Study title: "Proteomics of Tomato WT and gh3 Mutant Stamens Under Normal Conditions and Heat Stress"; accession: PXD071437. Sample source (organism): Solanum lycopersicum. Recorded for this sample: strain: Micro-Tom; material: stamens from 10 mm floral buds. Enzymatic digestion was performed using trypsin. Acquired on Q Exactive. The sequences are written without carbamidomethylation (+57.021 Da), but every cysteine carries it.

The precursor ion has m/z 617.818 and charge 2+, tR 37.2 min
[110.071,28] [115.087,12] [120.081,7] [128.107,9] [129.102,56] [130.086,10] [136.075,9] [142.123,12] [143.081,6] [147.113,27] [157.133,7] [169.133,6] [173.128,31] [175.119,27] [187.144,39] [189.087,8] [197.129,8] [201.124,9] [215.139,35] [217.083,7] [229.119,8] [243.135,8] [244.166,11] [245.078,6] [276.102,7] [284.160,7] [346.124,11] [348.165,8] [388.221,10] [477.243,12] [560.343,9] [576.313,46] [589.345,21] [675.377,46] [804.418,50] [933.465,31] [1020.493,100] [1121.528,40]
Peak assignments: [(175.119, "y1"), (187.144, "a2"), (189.087, "internal TS"), (197.129, "b2-H2O"), (201.124, "internal EV-CO"), (215.139, "b2"), (217.083, "internal SE"), (229.119, "internal EV"), (284.160, "b3-H2O"), (346.124, "internal SEE"), (477.243, "y4"), (576.313, "y5"), (675.377, "y6"), (804.418, "y7"), (933.465, "y8"), (1020.493, "y9"), (1121.528, "y10")]
Match: ITSEEVVNSTR, very strong
Modified residues: none; Formula: C50H87N15O21; Calculated mass: 1233.6201 Da; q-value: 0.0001; Organism: Solanum lycopersicum; Neutral mass: 1233.621 Da; Residues whose order the peaks leave open: N8-T10